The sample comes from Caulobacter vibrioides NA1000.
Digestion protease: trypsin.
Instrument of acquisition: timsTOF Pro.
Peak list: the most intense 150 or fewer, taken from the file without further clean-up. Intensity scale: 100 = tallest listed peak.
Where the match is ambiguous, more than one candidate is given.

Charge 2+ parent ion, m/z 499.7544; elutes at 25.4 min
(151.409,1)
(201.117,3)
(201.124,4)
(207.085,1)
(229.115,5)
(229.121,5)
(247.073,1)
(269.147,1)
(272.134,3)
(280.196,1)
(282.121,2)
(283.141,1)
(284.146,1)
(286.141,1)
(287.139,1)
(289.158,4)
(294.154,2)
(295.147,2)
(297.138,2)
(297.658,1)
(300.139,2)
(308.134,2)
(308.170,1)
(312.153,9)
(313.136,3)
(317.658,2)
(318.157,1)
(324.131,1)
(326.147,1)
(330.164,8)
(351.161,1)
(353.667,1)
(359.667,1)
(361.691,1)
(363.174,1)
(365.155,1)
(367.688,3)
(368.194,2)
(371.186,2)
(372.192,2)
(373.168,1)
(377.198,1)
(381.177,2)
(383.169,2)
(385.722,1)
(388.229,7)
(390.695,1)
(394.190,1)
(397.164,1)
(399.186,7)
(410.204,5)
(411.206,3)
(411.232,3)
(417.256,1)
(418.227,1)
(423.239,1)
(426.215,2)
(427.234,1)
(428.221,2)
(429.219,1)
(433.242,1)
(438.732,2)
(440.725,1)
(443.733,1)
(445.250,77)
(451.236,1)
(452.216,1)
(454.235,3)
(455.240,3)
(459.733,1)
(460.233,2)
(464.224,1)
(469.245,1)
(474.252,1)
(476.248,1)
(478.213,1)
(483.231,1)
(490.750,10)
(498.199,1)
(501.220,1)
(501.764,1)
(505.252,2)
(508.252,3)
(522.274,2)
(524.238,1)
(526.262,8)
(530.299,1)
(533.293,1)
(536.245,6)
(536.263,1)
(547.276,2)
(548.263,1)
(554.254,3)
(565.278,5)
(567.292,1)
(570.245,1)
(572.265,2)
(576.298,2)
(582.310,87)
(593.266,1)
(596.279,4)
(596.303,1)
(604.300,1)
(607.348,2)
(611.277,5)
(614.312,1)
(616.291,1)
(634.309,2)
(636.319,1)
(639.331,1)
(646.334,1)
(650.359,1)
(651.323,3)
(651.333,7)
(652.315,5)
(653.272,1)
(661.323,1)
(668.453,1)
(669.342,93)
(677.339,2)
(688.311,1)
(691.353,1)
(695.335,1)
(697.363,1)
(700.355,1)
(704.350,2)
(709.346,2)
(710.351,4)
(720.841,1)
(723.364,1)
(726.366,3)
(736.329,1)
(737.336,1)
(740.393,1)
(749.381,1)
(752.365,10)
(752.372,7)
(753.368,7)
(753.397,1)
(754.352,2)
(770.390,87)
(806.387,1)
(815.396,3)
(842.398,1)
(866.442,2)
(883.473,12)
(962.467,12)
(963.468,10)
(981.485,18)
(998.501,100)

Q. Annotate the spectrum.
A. 998.50 [precursor], 669.34 [y6], 582.31 [y5], 770.39 [y7], 445.25 [y4], 883.47 [y8], 490.75 [precursor-H2O 2+], 312.15 [b3-H2O], 330.16 [b3], 526.26 [a5], 399.19 [b4-H2O], 752.37 [y7-H2O], 651.33 [y6-H2O], 388.23 [y3], 536.25 [b5-H2O], 565.28 [y5-NH3], 611.28 [b6], 229.12 [b2], 652.32 [y6-NH3], 201.12 [a2], 710.35 [b7], 289.16 [y2], 272.13 [y2-NH3], 554.25 [b5], 308.13 [internal TSH-H2O], 297.14 [b6-H2O 2+], 294.15 [internal HGV], 383.17 [internal TSHG], 428.22 [y4-NH3], 282.12 [internal SHG], 866.44 [y8-NH3], 326.15 [internal TSH], 593.27 [b6-H2O]

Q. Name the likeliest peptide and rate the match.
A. DLTSHGVNR (high)

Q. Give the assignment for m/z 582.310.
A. The identity of the m/z 582.310 peak is y5: the last 5 residues (HGVNR), charge 1+.

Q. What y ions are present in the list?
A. y2, y3, y4, y5, y6, y7 and y8.

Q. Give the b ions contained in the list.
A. b2, b3, b5, b6 and b7.